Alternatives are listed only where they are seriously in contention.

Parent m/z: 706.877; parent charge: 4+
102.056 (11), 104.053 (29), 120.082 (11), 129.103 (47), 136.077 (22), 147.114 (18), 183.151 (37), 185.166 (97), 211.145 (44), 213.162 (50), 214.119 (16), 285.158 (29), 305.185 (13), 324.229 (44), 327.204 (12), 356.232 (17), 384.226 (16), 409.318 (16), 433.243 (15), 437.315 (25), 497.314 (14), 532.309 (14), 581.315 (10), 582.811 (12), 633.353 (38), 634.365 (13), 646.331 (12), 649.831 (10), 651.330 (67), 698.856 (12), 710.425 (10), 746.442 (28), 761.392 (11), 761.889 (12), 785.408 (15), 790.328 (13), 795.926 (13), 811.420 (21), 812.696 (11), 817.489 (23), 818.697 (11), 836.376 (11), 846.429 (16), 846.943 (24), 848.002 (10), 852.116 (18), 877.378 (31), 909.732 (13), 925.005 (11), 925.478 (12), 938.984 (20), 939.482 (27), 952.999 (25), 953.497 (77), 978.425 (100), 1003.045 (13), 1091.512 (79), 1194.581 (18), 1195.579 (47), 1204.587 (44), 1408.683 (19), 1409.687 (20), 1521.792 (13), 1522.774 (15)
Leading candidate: EAIKDIDLTAKYEVSEAMALTVQTGK (fairly high, 90%)
Modified residues: none
Molecular formula: C123H206N30O43S
Matched intensity: 20%
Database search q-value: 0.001
Neutral mass: 2823.479 Da
Order taken from the database: E1-D7, L8-A17, T24-G25
Explained peaks: 129.103 -> y1-H2O, 633.353 -> y6, 104.053 -> imm(M), 746.442 -> y7, 939.482 -> b17++ M+1, 817.489 -> y8, 136.077 -> imm(Y), 938.984 -> b17++, 147.114 -> y1, 433.243 -> y4, 785.408 -> b7, 532.309 -> y5, 305.185 -> y3, 102.056 -> a1

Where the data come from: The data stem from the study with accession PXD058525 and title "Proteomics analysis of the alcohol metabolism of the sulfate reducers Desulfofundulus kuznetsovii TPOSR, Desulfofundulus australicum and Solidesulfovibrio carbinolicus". The sample: material: cells; genotype: wild type; treatment: electron donor: ethanol; dose: 20 mM; medium: sulfate basal medium with cobalt and vitamin B12; time: mid-exponential phase. Enzymatic digestion was performed using trypsin. The peptide ions were fragmented by HCD; the mass spectrometer was Orbitrap Exploris 480.